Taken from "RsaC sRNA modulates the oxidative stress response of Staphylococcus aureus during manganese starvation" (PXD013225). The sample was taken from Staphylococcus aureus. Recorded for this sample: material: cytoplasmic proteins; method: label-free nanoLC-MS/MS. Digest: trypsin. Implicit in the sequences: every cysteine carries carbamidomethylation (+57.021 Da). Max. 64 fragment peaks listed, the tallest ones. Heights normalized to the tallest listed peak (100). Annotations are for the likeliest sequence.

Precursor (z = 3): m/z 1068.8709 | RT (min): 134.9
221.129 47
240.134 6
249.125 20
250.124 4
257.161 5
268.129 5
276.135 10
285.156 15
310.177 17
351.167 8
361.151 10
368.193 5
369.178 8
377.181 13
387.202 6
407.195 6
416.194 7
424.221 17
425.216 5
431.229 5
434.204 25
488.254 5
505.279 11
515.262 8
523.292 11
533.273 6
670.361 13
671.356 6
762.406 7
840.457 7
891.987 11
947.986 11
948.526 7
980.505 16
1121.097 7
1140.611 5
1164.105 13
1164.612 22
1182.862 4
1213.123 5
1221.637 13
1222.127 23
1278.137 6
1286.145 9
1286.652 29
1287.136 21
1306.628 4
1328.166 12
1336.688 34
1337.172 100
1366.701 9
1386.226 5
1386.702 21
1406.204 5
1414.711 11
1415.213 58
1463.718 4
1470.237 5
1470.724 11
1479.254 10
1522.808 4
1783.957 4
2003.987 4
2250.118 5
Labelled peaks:
y2 +YK	310.177
y3 +N	424.221
y4 +V	523.292
y5 +F	670.361
y7 +GI	840.457
y10 +TAQ	1140.611
y12 +PE	1366.701
y13 +R	1522.808
y15^2 +FL	891.987
y16^2 +I	948.526
y20^2	1164.105
y21^2 +D	1221.637
y22^2 +E	1286.145
y25^2 +GVT	1414.711
b2 +TF	249.125
b3 +Q	377.181
b4 +G	434.204
b5 +V	533.273
y3-17	407.195
y4-18	505.279
y21-17^2	1213.123
y23-17^2	1328.166
y25-17^2	1406.204
y26-17^2	1470.237
b4-18	416.194
b5-18	515.262
a2	221.129
internal FQ	276.135
internal QGV	285.156
y20^2 iso1	1164.612
Interpretation: TFQGVTEDSTNEIFLRPETAQGIFVNYK (confidence 0.99)
Mods: none
Monoisotopic mass: 3203.5775 Da
Cleavages seen: 17 of 27
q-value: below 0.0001
Residues the ladder does not order: T1-F2, S9-E12, F14-L15, P17-E18, T19-Q21, G22-I23, Y27-K28